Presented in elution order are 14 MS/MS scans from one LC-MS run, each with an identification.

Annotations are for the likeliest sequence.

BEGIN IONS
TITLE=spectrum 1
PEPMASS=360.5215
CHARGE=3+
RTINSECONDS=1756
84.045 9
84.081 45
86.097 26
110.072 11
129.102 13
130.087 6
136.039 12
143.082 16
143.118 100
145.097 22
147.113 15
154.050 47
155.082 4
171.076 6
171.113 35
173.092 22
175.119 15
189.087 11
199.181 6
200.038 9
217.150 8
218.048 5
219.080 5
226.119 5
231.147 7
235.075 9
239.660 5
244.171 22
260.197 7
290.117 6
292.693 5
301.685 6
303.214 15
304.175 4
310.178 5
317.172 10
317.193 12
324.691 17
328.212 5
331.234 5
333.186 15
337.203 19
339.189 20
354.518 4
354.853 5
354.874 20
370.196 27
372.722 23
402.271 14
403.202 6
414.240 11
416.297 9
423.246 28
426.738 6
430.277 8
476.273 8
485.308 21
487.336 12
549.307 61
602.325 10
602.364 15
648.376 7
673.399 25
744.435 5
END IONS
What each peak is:
84.081 → imm(K-NH3)
86.097 → imm(L/I)
171.076 → b2-CH4SO
175.119 → y1
235.075 → b2
244.171 → y4++
301.685 → y5++
303.214 → y2
337.203 → y6++
339.189 → p-CH4SO+++
354.518 → p-H2O+++
354.853 → p-H2O+++ iso1
372.722 → y7++
414.240 → y8-H2O++
416.297 → y3
423.246 → y8++
487.336 → y4
602.364 → y5
673.399 → y6
744.435 → y7
Ranked matches:
1) SM[Oxidation]TAADAIKR (0.99)
Modified residues: oxidation on M2 | Chemical formula: C43H78N14O16S | Theoretical neutral mass: 1078.5441 Da | Measured neutral mass: 1078.543 Da
Likely interfering peptide: AVM[Oxidation]AAIK [z=2] - y1 147.113, b2 171.113, y2 260.197, y3 331.234, y4 402.271, y5 549.307, y6 648.376

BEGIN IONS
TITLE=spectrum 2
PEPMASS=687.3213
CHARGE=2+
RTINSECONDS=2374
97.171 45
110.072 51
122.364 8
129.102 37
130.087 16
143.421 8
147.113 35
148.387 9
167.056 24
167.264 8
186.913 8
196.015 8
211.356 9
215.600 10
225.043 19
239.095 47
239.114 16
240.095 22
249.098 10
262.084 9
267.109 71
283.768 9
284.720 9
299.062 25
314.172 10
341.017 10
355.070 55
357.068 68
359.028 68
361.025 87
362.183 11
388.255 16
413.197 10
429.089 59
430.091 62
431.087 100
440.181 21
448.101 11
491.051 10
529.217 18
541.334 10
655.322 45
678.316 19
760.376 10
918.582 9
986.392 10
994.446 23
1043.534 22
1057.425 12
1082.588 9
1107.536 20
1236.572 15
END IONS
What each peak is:
110.072 → imm(H)
129.102 → y1-H2O
130.087 → y1-NH3
147.113 → y1
239.114 → a2
249.098 → b2-H2O
267.109 → b2
362.183 → b3-H2O
388.255 → y4
529.217 → b10++
655.322 → p-CH4SO++
678.316 → p-H2O++
760.376 → y8
986.392 → b9
994.446 → y10
1043.534 → y11-CH4SO
1057.425 → b10
1107.536 → y11
1236.572 → y12
Ranked matches:
1) HELM[Oxidation]SAGEDAAVK (0.99)
Modified residues: oxidation on M4 | Chemical formula: C56H92N16O22S | Theoretical neutral mass: 1372.6293 Da | Measured neutral mass: 1372.628 Da

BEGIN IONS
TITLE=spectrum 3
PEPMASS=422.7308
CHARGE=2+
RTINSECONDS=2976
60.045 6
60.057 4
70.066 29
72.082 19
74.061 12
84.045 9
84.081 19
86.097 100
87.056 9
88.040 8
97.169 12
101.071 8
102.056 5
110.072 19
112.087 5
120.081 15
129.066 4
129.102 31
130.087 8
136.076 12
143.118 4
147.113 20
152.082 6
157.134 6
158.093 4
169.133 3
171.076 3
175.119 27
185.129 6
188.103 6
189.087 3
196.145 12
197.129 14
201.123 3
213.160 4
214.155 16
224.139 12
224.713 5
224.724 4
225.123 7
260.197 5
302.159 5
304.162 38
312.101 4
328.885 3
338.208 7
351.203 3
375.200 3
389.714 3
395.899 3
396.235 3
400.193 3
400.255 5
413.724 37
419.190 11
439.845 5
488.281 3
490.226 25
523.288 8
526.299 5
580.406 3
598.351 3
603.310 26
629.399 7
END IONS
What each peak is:
84.045 → imm(E-H2O)
86.097 → imm(L/I)
88.040 → imm(D)
101.071 → a1
102.056 → imm(E)
112.087 → imm(R-NH3)
157.134 → internal-LA-CO
158.093 → y1-NH3
175.119 → y1
185.129 → internal-LA
214.155 → a2
224.139 → b2-H2O
225.123 → b2-NH3
302.159 → y5++
304.162 → y2
338.208 → b3-NH3
413.724 → p-H2O++
419.190 → y3
490.226 → y4
523.288 → b5-H2O
603.310 → y5
Ranked matches:
1) QLLADER (0.99)
Modified residues: none | Chemical formula: C35H61N11O13 | Theoretical neutral mass: 843.4450 Da | Measured neutral mass: 843.447 Da

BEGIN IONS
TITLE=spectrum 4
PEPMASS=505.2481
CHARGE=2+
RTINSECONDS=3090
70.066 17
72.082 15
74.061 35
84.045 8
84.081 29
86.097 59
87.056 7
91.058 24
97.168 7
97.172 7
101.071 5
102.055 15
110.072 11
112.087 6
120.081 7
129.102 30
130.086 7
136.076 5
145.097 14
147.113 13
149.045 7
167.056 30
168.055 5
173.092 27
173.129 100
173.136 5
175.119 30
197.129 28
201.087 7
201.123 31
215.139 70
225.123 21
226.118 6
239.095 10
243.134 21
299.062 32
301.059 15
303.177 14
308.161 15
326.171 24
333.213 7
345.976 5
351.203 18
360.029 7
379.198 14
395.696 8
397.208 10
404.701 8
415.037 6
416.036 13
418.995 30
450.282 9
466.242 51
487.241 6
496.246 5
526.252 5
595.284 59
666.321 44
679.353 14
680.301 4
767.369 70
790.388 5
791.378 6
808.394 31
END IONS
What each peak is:
74.061 → imm(T)
84.045 → imm(E-H2O)
86.097 → imm(L/I)
101.071 → imm(Q)
102.055 → a1
112.087 → imm(R-NH3)
136.076 → imm(Y)
145.097 → internal-TA-CO
173.092 → internal-TA
175.119 → y1
201.087 → internal-AE
215.139 → a2
225.123 → b2-H2O
243.134 → b2
303.177 → y2
326.171 → b3-H2O
397.208 → b4-H2O
466.242 → y3
496.246 → p-H2O++
526.252 → b5-H2O
595.284 → y4
666.321 → y5
767.369 → y6
Ranked matches:
1) ELTAEYQR (0.90)
Modified residues: none | Chemical formula: C43H68N12O16 | Theoretical neutral mass: 1008.4876 Da | Measured neutral mass: 1008.482 Da

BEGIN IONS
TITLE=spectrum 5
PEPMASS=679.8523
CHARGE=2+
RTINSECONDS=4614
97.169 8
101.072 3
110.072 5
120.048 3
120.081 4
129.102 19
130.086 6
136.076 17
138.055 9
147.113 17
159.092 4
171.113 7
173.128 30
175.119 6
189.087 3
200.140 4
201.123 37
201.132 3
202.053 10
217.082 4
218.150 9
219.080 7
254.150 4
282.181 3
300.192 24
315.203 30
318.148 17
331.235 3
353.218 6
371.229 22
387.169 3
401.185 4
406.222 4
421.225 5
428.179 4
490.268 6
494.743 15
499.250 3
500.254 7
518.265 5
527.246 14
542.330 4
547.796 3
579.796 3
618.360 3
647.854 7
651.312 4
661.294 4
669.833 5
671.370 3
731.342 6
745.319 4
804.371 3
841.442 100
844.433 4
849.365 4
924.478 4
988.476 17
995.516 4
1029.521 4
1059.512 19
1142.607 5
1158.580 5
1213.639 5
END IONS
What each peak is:
101.072 → imm(Q)
129.102 → y1-H2O
130.086 → y1-NH3
147.113 → y1
171.113 → internal-VA
173.128 → a2
200.140 → y2-H2O
201.123 → b2
218.150 → y2
219.080 → internal-AM[Oxidation]
282.181 → b3-H2O
300.192 → b3
315.203 → y3
318.148 → internal-VAM[Oxidation]
353.218 → b4-H2O
371.229 → b4
421.225 → y8++
428.179 → internal-PSDQ
490.268 → a5
494.743 → y9++
500.254 → b5-H2O
518.265 → b5
527.246 → internal-PSDQV
542.330 → y5
547.796 → y11-CH4SO++
579.796 → y11++
647.854 → p-CH4SO++
841.442 → y8
924.478 → y9-CH4SO
988.476 → y9
995.516 → y10-CH4SO
1059.512 → y10
1158.580 → y11
Ranked matches:
1) SIVAM[Oxidation]PSDQVPAK (0.99)
Modified residues: oxidation on M5 | Chemical formula: C58H99N15O20S | Theoretical neutral mass: 1357.6912 Da | Measured neutral mass: 1357.690 Da

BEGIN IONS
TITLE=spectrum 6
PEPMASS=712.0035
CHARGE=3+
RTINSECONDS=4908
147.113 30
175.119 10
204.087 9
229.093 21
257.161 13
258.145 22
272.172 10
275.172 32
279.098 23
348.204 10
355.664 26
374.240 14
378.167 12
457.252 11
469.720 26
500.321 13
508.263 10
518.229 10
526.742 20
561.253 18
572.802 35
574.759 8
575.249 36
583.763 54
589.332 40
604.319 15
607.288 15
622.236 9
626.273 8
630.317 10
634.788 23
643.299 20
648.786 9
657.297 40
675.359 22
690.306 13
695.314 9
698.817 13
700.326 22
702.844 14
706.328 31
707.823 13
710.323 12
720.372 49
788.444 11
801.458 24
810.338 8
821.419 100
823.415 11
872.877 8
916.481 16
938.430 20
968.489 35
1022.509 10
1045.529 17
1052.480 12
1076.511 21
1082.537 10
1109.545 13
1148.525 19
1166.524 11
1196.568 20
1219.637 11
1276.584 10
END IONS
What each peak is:
147.113 → y1
257.161 → y2-H2O
258.145 → y2-NH3
275.172 → y2
355.664 → b8++
374.240 → y3
469.720 → b10++
508.263 → b6
518.229 → b11-NH3++
526.742 → b11++
574.759 → b12-H2O++
575.249 → b12-NH3++
583.763 → b12++
589.332 → y5
648.786 → b13-NH3++
657.297 → b13++
698.817 → b14-H2O++
706.328 → p-NH3+++
707.823 → b14++
710.323 → b8
720.372 → y6
821.419 → y7
938.430 → b10
968.489 → y8
1052.480 → b11
1082.537 → y9
1166.524 → b12
1196.568 → y10
Ranked matches:
1) KGGAGHSDLDNNFTMSQVQK (0.99)
Modified residues: none | Chemical formula: C88H140N28O32S | Theoretical neutral mass: 2132.9909 Da | Measured neutral mass: 2132.989 Da
Likely interfering peptide: NNSSSM[Oxidation]IAFANPR [z=2] - y1 175.119, b2 229.093, y2 272.172, y4 457.252, y5 604.319, y6 675.359, y7 788.444, y9 1022.509, y10 1109.545

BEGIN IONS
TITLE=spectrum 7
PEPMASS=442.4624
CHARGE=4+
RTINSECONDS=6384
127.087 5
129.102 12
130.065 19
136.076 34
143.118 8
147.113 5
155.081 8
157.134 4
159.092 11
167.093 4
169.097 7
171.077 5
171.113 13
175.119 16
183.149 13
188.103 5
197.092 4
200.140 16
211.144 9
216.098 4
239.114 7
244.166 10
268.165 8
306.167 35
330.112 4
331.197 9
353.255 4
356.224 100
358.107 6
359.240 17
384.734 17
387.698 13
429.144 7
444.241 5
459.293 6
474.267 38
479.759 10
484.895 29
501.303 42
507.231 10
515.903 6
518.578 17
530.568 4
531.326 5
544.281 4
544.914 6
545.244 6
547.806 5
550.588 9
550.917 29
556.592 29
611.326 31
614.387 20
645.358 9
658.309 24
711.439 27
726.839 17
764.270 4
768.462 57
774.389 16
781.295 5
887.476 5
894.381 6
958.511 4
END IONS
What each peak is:
136.076 → imm(Y)
175.119 → y1
197.092 → b2-NH3
306.167 → y5++
359.240 → y3
387.698 → y6++
429.144 → internal-C[Nethylmaleimide]EA
444.241 → y7++
474.267 → y4
479.759 → y8++
484.895 → y11+++
518.578 → y12+++
544.281 → y9++
556.592 → y13+++
611.326 → y5
658.309 → y10++
726.839 → y11++
774.389 → y6
887.476 → y7
958.511 → y8
Ranked matches:
1) VNTHC[Nethylmaleimide]EALYHDIAR (0.99)
Modified residues: N-ethylmaleimide on C5 | Chemical formula: C76H115N23O24S | Theoretical neutral mass: 1765.8206 Da | Measured neutral mass: 1765.820 Da

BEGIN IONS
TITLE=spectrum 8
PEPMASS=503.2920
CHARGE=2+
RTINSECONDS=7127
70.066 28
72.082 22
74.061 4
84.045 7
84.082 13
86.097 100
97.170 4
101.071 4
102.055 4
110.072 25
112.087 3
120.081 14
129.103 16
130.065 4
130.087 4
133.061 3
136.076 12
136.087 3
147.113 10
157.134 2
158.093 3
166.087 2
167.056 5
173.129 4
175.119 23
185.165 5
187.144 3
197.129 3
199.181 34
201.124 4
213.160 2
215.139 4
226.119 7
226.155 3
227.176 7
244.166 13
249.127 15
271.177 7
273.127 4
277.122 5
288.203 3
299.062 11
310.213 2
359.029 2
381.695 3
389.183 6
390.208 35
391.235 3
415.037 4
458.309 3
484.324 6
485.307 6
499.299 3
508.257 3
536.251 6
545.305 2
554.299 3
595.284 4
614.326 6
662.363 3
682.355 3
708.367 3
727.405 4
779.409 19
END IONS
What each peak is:
70.066 → imm(P)
84.045 → imm(Q-NH3)
84.082 → imm(K-NH3)
86.097 → imm(L/I)
101.071 → imm(Q)
120.081 → imm(F)
129.103 → y1-H2O
130.087 → y1-NH3
136.076 → imm(Y)
147.113 → y1
199.181 → a2
226.119 → internal-PQ
226.155 → y2-H2O
227.176 → b2
244.166 → y2
381.695 → y6-NH3++
389.183 → internal-PQY
390.208 → y6++
391.235 → y3
536.251 → internal-PQYF
554.299 → y4
682.355 → y5
779.409 → y6
Ranked matches:
1) ILPQYFPK (0.99)
Modified residues: none | Chemical formula: C51H76N10O11 | Theoretical neutral mass: 1004.5695 Da | Measured neutral mass: 1004.569 Da

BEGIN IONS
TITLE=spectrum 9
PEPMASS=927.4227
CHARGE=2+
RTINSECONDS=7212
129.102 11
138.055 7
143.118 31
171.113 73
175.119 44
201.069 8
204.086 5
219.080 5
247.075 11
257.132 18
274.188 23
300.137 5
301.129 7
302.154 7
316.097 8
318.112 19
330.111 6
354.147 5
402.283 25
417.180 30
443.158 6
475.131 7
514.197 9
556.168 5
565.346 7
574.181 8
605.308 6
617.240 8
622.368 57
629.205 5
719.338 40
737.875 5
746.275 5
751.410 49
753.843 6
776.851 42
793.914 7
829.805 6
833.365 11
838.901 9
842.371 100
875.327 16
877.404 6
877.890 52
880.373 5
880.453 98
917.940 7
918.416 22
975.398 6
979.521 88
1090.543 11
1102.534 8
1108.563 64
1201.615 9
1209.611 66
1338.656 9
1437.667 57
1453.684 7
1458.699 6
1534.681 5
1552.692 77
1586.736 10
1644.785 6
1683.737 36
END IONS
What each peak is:
143.118 → a2
171.113 → b2
175.119 → y1
219.080 → internal-MD-CO
247.075 → internal-MD
274.188 → y2
302.154 → b3
318.112 → internal-AMD
330.111 → internal-C[Nethylmaleimide]T
402.283 → y3
417.180 → b4
475.131 → internal-MDC[Nethylmaleimide]
565.346 → y4
574.181 → internal-DC[Nethylmaleimide]TE
605.308 → y10++
622.368 → y5
719.338 → y11++
751.410 → y6
776.851 → y12++
833.365 → y13-H2O++
842.371 → y13++
875.327 → b7
877.890 → y14++
880.453 → y7
918.416 → p-H2O++
979.521 → y8
1090.543 → y9-H2O
1108.563 → y9
1209.611 → y10
1437.667 → y11
1534.681 → y12-H2O
1552.692 → y12
1683.737 → y13
Ranked matches:
1) VAMDC[Nethylmaleimide]TEVEEGYKVR (0.99)
Modified residues: N-ethylmaleimide on C5 | Chemical formula: C78H124N20O28S2 | Theoretical neutral mass: 1852.8335 Da | Measured neutral mass: 1852.831 Da

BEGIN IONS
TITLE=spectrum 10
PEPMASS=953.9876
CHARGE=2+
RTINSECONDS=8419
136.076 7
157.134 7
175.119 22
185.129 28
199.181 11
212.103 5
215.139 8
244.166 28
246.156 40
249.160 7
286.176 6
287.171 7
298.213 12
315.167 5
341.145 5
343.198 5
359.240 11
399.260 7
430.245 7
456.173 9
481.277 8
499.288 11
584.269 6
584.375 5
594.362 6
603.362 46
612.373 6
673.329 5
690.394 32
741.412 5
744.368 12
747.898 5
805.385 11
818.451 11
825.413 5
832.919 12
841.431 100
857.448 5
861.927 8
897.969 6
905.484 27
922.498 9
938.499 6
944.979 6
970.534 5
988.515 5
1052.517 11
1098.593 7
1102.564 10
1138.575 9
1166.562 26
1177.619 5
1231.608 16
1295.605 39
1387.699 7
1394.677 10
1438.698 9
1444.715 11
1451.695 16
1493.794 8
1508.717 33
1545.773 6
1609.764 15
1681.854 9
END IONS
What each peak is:
157.134 → a2
175.119 → y1
185.129 → b2
215.139 → internal-LT
246.156 → y2
286.176 → internal-ALT
298.213 → b3
315.167 → internal-TGGV
343.198 → internal-ALTG
359.240 → y3
399.260 → b4
584.375 → a7
594.362 → b7-H2O
603.362 → y5
612.373 → b7
690.394 → y6
741.412 → b8
805.385 → y15++
818.451 → y7
861.927 → y16++
905.484 → y8
944.979 → p-H2O++
988.515 → y9-CH4SO
1052.517 → y9
1102.564 → y10-CH4SO
1166.562 → y10
1231.608 → y11-CH4SO
1295.605 → y11
1387.699 → y13-CH4SO
1394.677 → y12
1444.715 → y14-CH4SO
1451.695 → y13
1508.717 → y14
1545.773 → y15-CH4SO
1609.764 → y15
Ranked matches:
1) IALTGGVENM[Oxidation]SQSPFIAR (0.99)
Modified residues: oxidation on M10 | Chemical formula: C82H135N23O27S | Theoretical neutral mass: 1905.9618 Da | Measured neutral mass: 1905.961 Da
Likely interfering peptide: LLPNEDKQLIANEWPK [z=2] - y2 244.166, y3 430.245, y5 673.329, y6 744.368, y7 857.448, b8 938.499, y8 970.534, y9 1098.593, y14 1681.854

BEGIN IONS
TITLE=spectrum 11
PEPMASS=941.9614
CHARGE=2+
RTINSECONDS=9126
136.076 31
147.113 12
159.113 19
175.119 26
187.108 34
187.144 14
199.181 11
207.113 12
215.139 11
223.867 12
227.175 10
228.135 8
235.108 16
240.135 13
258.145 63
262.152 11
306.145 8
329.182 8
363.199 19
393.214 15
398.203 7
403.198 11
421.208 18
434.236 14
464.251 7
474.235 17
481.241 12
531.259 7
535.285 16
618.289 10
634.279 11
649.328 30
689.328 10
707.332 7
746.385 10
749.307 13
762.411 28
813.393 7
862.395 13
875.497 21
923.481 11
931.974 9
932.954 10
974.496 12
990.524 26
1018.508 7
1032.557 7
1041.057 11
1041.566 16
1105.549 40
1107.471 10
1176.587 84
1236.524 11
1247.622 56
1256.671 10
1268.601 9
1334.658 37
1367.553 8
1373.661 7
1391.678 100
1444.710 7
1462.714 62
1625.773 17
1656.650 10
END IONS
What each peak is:
136.076 → imm(Y)
159.113 → a2
175.119 → y1
187.108 → b2
199.181 → internal-LL-CO
207.113 → internal-AY-CO
227.175 → internal-LL
228.135 → internal-LN
235.108 → internal-AY
240.135 → b3-H2O
258.145 → b3
262.152 → y2
306.145 → internal-AYA
329.182 → internal-LNT
363.199 → y3
393.214 → a4
403.198 → b4-H2O
421.208 → b4
434.236 → y4
474.235 → b5-H2O
531.259 → b6-H2O
535.285 → y5
618.289 → b7-H2O
649.328 → y6
689.328 → b8-H2O
707.332 → b8
762.411 → y7
813.393 → y16++
875.497 → y8
932.954 → p-H2O++
990.524 → y9
1105.549 → y10
1176.587 → y11
1247.622 → y12
1334.658 → y13
1373.661 → y14-H2O
1391.678 → y14
1444.710 → y15-H2O
1462.714 → y15
1625.773 → y16
Ranked matches:
1) SVAYAGSAADDLLNTATSR (0.99)
Modified residues: none | Chemical formula: C78H127N23O31 | Theoretical neutral mass: 1881.9068 Da | Measured neutral mass: 1881.908 Da

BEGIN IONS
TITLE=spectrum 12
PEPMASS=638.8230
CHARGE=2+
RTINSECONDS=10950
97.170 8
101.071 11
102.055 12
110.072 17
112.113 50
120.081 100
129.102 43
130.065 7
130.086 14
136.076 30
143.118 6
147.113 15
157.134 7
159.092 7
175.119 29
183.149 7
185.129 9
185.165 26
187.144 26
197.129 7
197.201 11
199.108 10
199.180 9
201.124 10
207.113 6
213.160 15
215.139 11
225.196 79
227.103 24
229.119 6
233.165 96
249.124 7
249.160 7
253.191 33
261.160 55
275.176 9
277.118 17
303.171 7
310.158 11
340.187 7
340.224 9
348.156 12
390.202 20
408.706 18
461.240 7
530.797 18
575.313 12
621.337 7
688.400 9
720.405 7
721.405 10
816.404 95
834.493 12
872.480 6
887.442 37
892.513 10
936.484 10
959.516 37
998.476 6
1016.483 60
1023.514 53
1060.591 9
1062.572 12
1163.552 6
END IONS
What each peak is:
102.055 → imm(E)
120.081 → imm(F)
136.076 → imm(Y)
175.119 → y1
233.165 → a2
249.124 → internal-FE-CO
261.160 → b2
277.118 → internal-FE
348.156 → internal-FEA
390.202 → b3
408.706 → y6++
461.240 → b4
816.404 → y6
887.442 → y7
998.476 → y8-H2O
1016.483 → y8
1163.552 → y9
Ranked matches:
1) LFEAPSFFYR (0.99)
Modified residues: none | Chemical formula: C64H85N13O15 | Theoretical neutral mass: 1275.6288 Da | Measured neutral mass: 1275.631 Da

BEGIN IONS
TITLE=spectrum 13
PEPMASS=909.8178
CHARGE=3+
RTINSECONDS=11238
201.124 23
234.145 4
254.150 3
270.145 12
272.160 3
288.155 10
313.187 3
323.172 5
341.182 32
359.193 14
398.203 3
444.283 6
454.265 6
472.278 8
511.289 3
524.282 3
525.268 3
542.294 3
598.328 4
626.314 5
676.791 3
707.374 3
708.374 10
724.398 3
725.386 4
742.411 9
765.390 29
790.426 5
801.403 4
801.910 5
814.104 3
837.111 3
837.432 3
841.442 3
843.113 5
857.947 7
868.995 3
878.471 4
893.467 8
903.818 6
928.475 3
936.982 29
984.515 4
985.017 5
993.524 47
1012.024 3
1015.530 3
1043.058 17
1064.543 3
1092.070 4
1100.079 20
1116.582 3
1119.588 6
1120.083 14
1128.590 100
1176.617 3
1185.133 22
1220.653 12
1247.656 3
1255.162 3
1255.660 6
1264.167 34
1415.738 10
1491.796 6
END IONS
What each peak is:
201.124 → b2
234.145 → y2
254.150 → internal-LSA-H2O
270.145 → b3-H2O
272.160 → internal-LSA
288.155 → b3
341.182 → b4-H2O
359.193 → b4
444.283 → a5
454.265 → b5-H2O
472.278 → b5
511.289 → b6-H2O
626.314 → b7-NH3
708.374 → y12++
724.398 → b8-H2O
725.386 → b8-NH3
742.411 → b8
765.390 → y6
801.403 → y14++
801.910 → y14++ iso1
814.104 → y23+++
843.113 → y24+++
857.947 → y15++
878.471 → y7
893.467 → y16++
903.818 → p-H2O+++
928.475 → y17-NH3++
936.982 → y17++
984.515 → y18-H2O++
985.017 → y18-NH3++
993.524 → y18++
1015.530 → y8
1043.058 → y19++
1100.079 → y20++
1116.582 → y9
1119.588 → y21-H2O++
1120.083 → y21-NH3++
1128.590 → y21++
1176.617 → y22-NH3++
1185.133 → y22++
1220.653 → y23++
1247.656 → b24++
1255.162 → y24-H2O++
1255.660 → y24-NH3++
1264.167 → y24++
1415.738 → y12
Ranked matches:
1) SLSALGNVISALADGNKTHIPYRDSK (0.99)
Modified residues: none | Chemical formula: C118H195N35O39 | Theoretical neutral mass: 2726.4351 Da | Measured neutral mass: 2726.432 Da

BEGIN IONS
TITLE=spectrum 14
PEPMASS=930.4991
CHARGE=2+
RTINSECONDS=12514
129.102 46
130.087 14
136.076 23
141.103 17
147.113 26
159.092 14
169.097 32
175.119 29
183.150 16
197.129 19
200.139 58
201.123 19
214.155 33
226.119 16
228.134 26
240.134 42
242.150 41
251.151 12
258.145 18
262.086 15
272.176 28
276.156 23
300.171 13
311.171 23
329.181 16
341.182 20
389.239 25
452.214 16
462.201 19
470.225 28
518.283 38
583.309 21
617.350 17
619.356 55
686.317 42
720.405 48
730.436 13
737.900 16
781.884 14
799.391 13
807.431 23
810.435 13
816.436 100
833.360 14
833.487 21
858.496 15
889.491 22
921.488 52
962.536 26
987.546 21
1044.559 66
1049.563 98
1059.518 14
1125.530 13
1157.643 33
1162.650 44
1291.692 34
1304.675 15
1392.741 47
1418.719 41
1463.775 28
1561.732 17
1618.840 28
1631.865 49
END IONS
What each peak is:
129.102 → y1-H2O
130.087 → y1-NH3
147.113 → y1
214.155 → a2
242.150 → b2
258.145 → y2-H2O
276.156 → y2
311.171 → b3-H2O
329.181 → b3
389.239 → y3
462.201 → internal-SINM[Oxidation]
518.283 → y4
617.350 → y5
686.317 → b6-NH3
730.436 → y6
816.436 → b7
858.496 → y7
921.488 → p-H2O++
987.546 → y8
1044.559 → y9
1157.643 → y10
1304.675 → y11
1418.719 → y12
1618.840 → y14
Ranked matches:
1) QLSINM[Oxidation]LGEQLVELEK (0.90)
Modified residues: oxidation on M6 | Chemical formula: C80H138N20O28S | Theoretical neutral mass: 1858.9710 Da | Measured neutral mass: 1858.984 Da
Likely interfering peptide: NLPAATEISEITPIFSR [z=2] - y1 175.119, b2 228.134, y5 619.356, y6 720.405, b8 810.435, y7 833.487, y8 962.536, y9 1049.563, y10 1162.650, y11 1291.692, y12 1392.741, y13 1463.775, y15 1631.865

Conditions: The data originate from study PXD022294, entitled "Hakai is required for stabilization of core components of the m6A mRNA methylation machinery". Biological source: Drosophila melanogaster. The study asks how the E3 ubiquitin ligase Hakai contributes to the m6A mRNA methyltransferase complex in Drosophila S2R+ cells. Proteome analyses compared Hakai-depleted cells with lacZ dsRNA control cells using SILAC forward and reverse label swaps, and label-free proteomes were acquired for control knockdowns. Recorded for this sample: strain: S2R+; material: cells; genotype: control knockdown (lacZ dsRNA). Digested with trypsin. How were the spectra acquired? On Q Exactive Plus, using HCD.